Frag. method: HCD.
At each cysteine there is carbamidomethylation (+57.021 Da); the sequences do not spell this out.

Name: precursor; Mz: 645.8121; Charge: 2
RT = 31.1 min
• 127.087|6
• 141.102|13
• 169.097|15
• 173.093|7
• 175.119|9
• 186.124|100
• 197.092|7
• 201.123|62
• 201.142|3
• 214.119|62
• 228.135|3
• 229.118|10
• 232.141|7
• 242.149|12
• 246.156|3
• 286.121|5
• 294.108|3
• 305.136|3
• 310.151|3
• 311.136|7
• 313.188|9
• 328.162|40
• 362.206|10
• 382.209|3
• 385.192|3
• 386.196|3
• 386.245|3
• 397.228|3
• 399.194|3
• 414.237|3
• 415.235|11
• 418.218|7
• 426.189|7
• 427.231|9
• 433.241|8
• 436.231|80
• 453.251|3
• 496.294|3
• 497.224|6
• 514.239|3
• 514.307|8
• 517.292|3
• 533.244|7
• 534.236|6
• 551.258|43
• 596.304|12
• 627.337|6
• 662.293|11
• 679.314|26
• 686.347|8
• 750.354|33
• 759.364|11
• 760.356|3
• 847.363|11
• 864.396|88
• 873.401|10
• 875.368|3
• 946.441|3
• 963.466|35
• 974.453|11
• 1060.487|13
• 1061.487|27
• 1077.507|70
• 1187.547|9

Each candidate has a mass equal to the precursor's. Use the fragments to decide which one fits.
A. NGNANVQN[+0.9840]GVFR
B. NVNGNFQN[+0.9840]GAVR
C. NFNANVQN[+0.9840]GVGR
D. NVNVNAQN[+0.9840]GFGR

Candidate D. Matches among the b and y ions: 1 for A, 5 for B, 2 for C and 12 for D.

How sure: almost certain
Ion assignments:
  175.119 y1
  186.124 a2
  197.092 b2-NH3
  214.119 b2
  232.141 y2
  310.151 b3-H2O
  311.136 b3-NH3
  313.188 int VNV
  328.162 b3
  418.218 y4-H2O
  427.231 b4
  436.231 y4
  534.236 y5-NH3
  551.258 y5
  662.293 y6-NH3
  679.314 y6
  750.354 y7
  847.363 y8-NH3
  864.396 y8
  946.441 y9-NH3
  963.466 y9
  1060.487 y10-NH3
  1077.507 y10